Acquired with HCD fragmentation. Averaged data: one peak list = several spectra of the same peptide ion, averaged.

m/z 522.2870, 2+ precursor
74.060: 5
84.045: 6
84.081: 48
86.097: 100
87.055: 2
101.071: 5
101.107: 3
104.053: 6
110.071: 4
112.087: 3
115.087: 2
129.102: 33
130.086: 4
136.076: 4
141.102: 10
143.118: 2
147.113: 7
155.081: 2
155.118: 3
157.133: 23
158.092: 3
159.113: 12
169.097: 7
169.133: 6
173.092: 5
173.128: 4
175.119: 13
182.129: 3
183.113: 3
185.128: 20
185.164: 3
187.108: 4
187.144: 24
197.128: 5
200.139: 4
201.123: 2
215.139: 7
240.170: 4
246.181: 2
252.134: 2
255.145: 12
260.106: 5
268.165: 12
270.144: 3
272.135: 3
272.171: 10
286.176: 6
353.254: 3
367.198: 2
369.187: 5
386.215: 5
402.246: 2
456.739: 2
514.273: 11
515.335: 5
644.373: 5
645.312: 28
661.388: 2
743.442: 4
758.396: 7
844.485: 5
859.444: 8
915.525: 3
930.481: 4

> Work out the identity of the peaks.
175.119	y(1)
272.171	y(2)
386.215	y(3)
514.273	y(4)
645.312	y(5)
758.396	y(6)
859.444	y(7)
930.481	y(8)
185.128	b(2)
286.176	b(3)
158.092	y(1)-NH3
255.145	y(2)-NH3
369.187	y(3)-NH3
456.739	y(8)-H2O^2
268.165	b(3)-H2O
157.133	a(2)
155.081	int AT-H2O
173.092	int AT
187.144	int TI-CO
197.128	int TI-H2O
215.139	int TI
260.106	int MQ
74.060	T immonium
84.045	Q-NH3 immonium
86.097	L/I immonium
87.055	N immonium
101.071	Q immonium
104.053	M immonium
112.087	R-NH3 immonium

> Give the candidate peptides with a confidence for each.
IATIMQNPR (99%)

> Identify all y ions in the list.
y1, y2, y3, y4, y5, y6, y7 and y8.

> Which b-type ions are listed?
b2 and b3.

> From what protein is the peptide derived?
Nickel import ATP-binding protein NikD (nikD, P33593), residues 81 to 89.